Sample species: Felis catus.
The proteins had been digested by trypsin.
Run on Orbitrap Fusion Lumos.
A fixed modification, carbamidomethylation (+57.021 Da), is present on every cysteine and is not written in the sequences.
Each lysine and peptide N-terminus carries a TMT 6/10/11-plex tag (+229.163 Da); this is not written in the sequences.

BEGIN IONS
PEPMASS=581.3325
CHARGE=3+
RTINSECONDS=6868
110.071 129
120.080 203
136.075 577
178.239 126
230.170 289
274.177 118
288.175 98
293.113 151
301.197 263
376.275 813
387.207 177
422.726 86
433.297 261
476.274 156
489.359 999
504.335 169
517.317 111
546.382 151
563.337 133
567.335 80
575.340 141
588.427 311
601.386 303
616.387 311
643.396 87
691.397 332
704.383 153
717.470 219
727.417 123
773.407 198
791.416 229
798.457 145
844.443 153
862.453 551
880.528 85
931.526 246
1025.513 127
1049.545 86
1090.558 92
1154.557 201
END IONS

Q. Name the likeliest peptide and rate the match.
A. M[Oxidation]VVESAYEVIK (99%)

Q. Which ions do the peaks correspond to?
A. 136.075 imm. Y; 230.170 whole tag; 293.113 internal YE; 376.275 y1; 476.274 b2; 489.359 y2; 575.340 b3; 588.427 y3; 704.383 b4; 717.470 y4; 727.417 b5-CH4SO; 773.407 b5-H2O; 791.416 b5; 798.457 b6-CH4SO; 844.443 b6-H2O; 862.453 b6; 880.528 y5; 1025.513 b7; 1090.558 b8-CH4SO; 1154.557 b8

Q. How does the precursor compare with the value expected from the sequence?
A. Taking 581.3319 as the calculated m/z, the error equals +1.1 ppm.

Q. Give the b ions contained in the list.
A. b2, b3, b4, b5, b6, b7 and b8.